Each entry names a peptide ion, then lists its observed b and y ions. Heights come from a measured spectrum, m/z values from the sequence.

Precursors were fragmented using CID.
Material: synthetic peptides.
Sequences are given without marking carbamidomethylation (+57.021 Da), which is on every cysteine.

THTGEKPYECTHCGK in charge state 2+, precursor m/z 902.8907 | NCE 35
340.162  6.0 b3
364.165  10.6 y3
397.183  1.4 b4
501.224  8.0 y4
526.226  11.0 b5
602.259  3.4 b10^2
602.271  3.4 y5
654.321  19.8 b6
704.803  0.5 y11^2
721.312  2.8 b12^2
733.314  4.3 y12^2
762.302  16.1 y6
783.837  51.6 y13^2
801.327  15.6 b13^2
829.838  9.7 b14^2
852.367  6.6 y14^2
891.345  7.4 y7
914.437  2.1 b8
1043.479  11.4 b9
1054.408  4.5 y8
1151.461  100.0 y9
1203.510  6.6 b10
1279.556  19.9 y10
1304.558  4.0 b11
1408.598  2.9 y11
1441.616  13.1 b12
1465.620  16.8 y12
1566.667  13.6 y13

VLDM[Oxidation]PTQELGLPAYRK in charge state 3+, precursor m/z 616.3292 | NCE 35
213.160  3.5 b2
303.214  0.1 y2
317.687  2.6 y5^2
328.187  2.6 b3
374.229  0.6 y6^2
402.740  0.5 y7^2
459.282  0.8 y8^2
466.277  0.5 y3
475.222  4.0 b4
537.314  0.7 y4
572.275  0.2 b5
587.833  1.5 y10^2
634.367  8.1 y5
638.356  0.5 y11^2
673.323  0.1 b6
686.883  32.9 y12^2
747.451  0.5 y6
760.401  13.5 y13^2
801.381  0.4 b7
804.473  1.7 y7
817.914  100.0 y14^2
850.937  0.4 b15^2
874.456  6.9 y15^2
917.557  0.1 y8
930.424  1.8 b8
1046.599  0.1 y9
1100.529  3.2 b10
1174.658  0.1 y10
1213.613  1.2 b11
1381.703  0.1 b13

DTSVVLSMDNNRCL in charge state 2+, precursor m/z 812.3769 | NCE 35
292.133  14.6 y2
403.182  17.0 b4
448.234  11.5 y3
502.251  25.3 b5
505.213  2.2 y8^2
562.277  18.8 y4
611.289  8.2 y10^2
615.335  36.2 b6
660.824  13.1 y11^2
666.814  20.0 b12^2
676.320  28.0 y5
702.367  34.1 b7
704.340  16.0 y12^2
746.830  100.0 b13^2
754.863  43.3 y13^2
791.346  70.5 y6
833.407  8.4 b8
922.387  37.7 y7
948.434  10.0 b9
1009.419  94.1 y8
1062.477  8.0 b10
1122.503  56.7 y9
1176.520  8.2 b11
1221.571  32.2 y10
1320.640  1.8 y11
1332.621  33.5 b12
1407.672  0.3 y12
1492.652  0.7 b13

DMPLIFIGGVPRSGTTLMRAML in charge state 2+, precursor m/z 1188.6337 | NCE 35
344.127  0.2 b3
457.212  0.8 b4
490.281  0.3 y4
570.296  1.0 b5
618.831  0.1 y11^2
621.321  0.4 y5
667.358  1.0 y12^2
692.376  0.1 b13^2
717.364  1.3 b6
720.887  0.1 b14^2
734.405  0.5 y6
745.403  0.6 y14^2
771.411  0.1 b15^2
773.913  0.3 y15^2
821.935  0.2 b16^2
830.448  1.1 b7
830.455  1.1 y16^2
835.453  0.5 y7
878.477  0.1 b17^2
887.470  0.4 b8
903.990  0.7 y17^2
936.501  0.4 y8
944.491  1.0 b9
960.531  1.3 y18^2
993.522  1.2 y9
1017.074  0.3 y19^2
1022.048  4.6 b19^2
1043.559  2.0 b10
1057.566  2.0 b20^2
1065.600  7.0 y20^2
1080.554  2.4 y10
1123.086  6.1 b21^2
1131.120  100.0 y21^2
1140.612  0.3 b11
1236.655  0.1 y11
1296.713  0.9 b12
1333.708  1.1 y12
1383.745  0.3 b13
1432.776  0.4 y13
1440.767  0.3 b14
1489.798  0.3 y14
1541.814  0.2 b15
1546.819  0.6 y15
1642.862  2.3 b16
1659.903  0.5 y16
1755.946  0.3 b17
1806.972  0.3 y17
1886.987  0.3 b18
1920.056  0.1 y18

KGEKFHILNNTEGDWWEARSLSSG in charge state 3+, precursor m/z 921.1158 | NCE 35
303.664  0.9 y6^2
315.166  2.5 b3
339.182  8.2 y7^2
363.187  3.8 y4
364.198  1.1 b6^2
420.740  4.4 b7^2
443.261  6.8 b4
450.219  2.1 y5
477.282  10.6 b8^2
534.303  6.7 b9^2
590.330  10.7 b5
591.325  14.1 b10^2
606.321  29.7 y6
647.297  4.5 y11^2
677.358  63.2 y7
706.370  44.6 b12^2
727.389  14.8 b6
734.881  8.3 b13^2
740.329  7.0 y13^2
790.852  14.6 y14^2
792.394  96.5 b14^2
806.400  68.9 y8
840.473  32.2 b7
847.874  34.1 y15^2
885.434  100.0 b15^2
904.895  22.2 y16^2
953.557  18.8 b8
961.437  12.5 y17^2
978.474  65.9 b16^2
992.480  73.8 y9
1042.995  64.2 b17^2
1067.600  9.5 b9
1078.513  33.5 b18^2
1086.509  18.4 y19^2
1156.564  37.1 b19^2
1160.043  9.5 y20^2
1178.559  61.2 y10
1181.643  4.4 b10
1200.080  5.4 b20^2
1224.091  5.5 y21^2
1256.622  60.7 b21^2
1282.690  5.9 b11
1288.612  5.4 y22^2
1293.586  11.4 y11
1300.138  10.9 b22^2
1350.607  51.3 y12
1411.733  5.1 b12
1468.754  2.0 b13
1479.650  11.2 y13
1580.698  4.9 y14
1583.781  5.0 b14
1694.740  2.6 y15
1769.861  1.7 b15
1808.783  1.6 y16
1921.868  2.8 y17

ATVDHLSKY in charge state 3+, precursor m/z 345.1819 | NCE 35
173.092  11.5 b2
182.081  5.8 y1
199.108  0.1 y3^2
255.650  0.5 y4^2
272.160  0.3 b3
310.176  1.4 y2
319.169  0.6 b6^2
324.179  3.3 y5^2
362.685  0.5 b7^2
381.693  6.7 y6^2
387.187  0.2 b4
397.208  2.3 y3
426.732  1.9 b8^2
431.227  100.0 y7^2
481.751  14.9 y8^2
510.292  5.6 y4
524.246  0.4 b5
647.351  0.3 y5
724.362  0.1 b7
762.378  0.1 y6

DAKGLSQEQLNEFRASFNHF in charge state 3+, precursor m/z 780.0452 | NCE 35
243.140  0.3 b5^2
303.145  4.2 y2
315.166  1.1 b3
326.148  0.8 y5^2
372.188  4.0 b4
415.206  0.6 b8^2
417.188  2.0 y3
439.717  1.9 y7^2
479.235  1.2 b9^2
485.272  10.6 b5
513.251  4.7 y8^2
564.257  1.6 y4
572.304  3.2 b6
577.773  3.2 y9^2
592.799  1.0 b11^2
634.794  3.9 y10^2
651.289  4.0 y5
657.320  4.0 b12^2
691.336  3.5 y11^2
700.362  4.2 b7
722.326  8.7 y6
755.365  8.9 y12^2
808.905  3.3 b14^2
819.887  8.3 y13^2
829.405  2.5 b8
844.424  5.1 b15^2
878.427  3.2 y7
883.916  3.4 y14^2
887.940  2.4 b16^2
927.432  54.0 y15^2
957.464  2.3 b9
961.474  9.6 b17^2
983.974  18.7 y16^2
1012.485  100.0 y17^2
1018.495  54.8 b18^2
1025.495  2.8 y8
1070.548  1.9 b10
1076.532  5.5 y18^2
1087.025  7.3 b19^2
1154.538  1.4 y9
1184.591  0.7 b11
1268.581  2.2 y10
1313.633  1.6 b12
1381.665  0.7 y11
1460.702  0.8 b13
1509.723  0.2 y12
1638.766  0.2 y13
1687.840  0.1 b15

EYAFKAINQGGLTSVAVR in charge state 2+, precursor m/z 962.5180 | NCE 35
274.187  0.2 y2
293.113  2.0 b2
345.224  8.1 y3
364.150  6.2 b3
430.253  0.5 y9^2
444.293  5.1 y4
494.283  1.5 y10^2
511.219  5.8 b4
531.325  16.4 y5
533.272  0.7 b9^2
590.293  1.1 b11^2
607.846  0.6 y12^2
632.373  16.6 y6
639.314  5.1 b5
643.365  1.7 y13^2
697.359  0.7 b13^2
707.412  15.0 y14^2
710.351  22.4 b6
745.457  6.1 y7
780.946  30.2 y15^2
790.409  0.7 b15^2
802.478  16.1 y8
816.465  25.3 y16^2
823.435  25.2 b7
859.500  58.7 y9
875.462  1.3 b17^2
897.997  25.1 y17^2
937.478  9.9 b8
987.558  28.0 y10
1065.536  7.0 b9
1101.601  98.7 y11
1122.558  2.4 b10
1179.579  2.0 b11
1214.685  70.4 y12
1285.722  100.0 y13
1292.663  3.8 b12
1393.711  4.1 b13
1413.817  16.1 y14
1480.743  1.5 b14
1560.886  2.4 y15
1579.812  3.0 b15
1631.923  0.4 y16
1650.849  1.6 b16
1749.917  5.8 b17

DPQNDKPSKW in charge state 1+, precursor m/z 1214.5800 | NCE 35
341.146  0.1 b3
420.224  0.2 y3
455.188  1.5 b4
517.277  0.8 y4
570.215  2.1 b5
645.372  6.5 y5
698.310  3.1 b6
760.399  0.9 y6
795.363  0.2 b7
874.442  2.9 y7
882.395  0.5 b8
1002.500  2.3 y8
1010.490  5.9 b9
1099.553  100.0 y9